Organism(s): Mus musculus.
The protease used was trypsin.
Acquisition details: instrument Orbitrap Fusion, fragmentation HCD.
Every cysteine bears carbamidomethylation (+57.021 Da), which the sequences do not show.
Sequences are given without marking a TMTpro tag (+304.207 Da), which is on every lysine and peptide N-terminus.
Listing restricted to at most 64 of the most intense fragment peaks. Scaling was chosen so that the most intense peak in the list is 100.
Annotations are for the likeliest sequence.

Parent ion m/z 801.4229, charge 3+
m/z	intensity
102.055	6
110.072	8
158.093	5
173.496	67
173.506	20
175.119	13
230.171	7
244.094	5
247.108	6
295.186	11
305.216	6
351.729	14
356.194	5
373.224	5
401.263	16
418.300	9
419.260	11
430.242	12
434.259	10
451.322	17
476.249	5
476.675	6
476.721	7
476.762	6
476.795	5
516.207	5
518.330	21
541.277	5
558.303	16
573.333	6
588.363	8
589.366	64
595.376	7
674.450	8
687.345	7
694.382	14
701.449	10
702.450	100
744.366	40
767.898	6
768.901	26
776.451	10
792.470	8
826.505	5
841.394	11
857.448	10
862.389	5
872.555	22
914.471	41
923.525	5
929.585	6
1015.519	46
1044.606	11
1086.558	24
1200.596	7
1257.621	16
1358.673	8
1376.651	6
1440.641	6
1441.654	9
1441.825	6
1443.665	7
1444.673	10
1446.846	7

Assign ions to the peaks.
mz,ion
175.119,y1+ +R
373.224,y3+ +PT
430.242,y4+ +G
558.303,y5+ +Q
687.345,y6+ +E
744.366,y7+ +G
857.448,y8+ +L
914.471,y9+ +G
1015.519,y10+ +T
1086.558,y11+ +A
1200.596,y12+ +N
1257.621,y13+ +G
1358.673,y14+ +T
419.260,b1+ +N
518.330,b2+ +V
589.366,b3+ +A
702.450,b4+ +L
872.555,b6+ +VA
929.585,b7+ +G
1044.606,b8+ +D
158.093,y1-NH3+
356.194,y3-NH3+
541.277,y5-NH3+
674.450,a4+
244.094,int(AGD)
102.055,immonium E
305.216,cleaved tag

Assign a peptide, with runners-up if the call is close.
1) NVALVAGDTGNATGLGEQGPTR (prob. 0.99)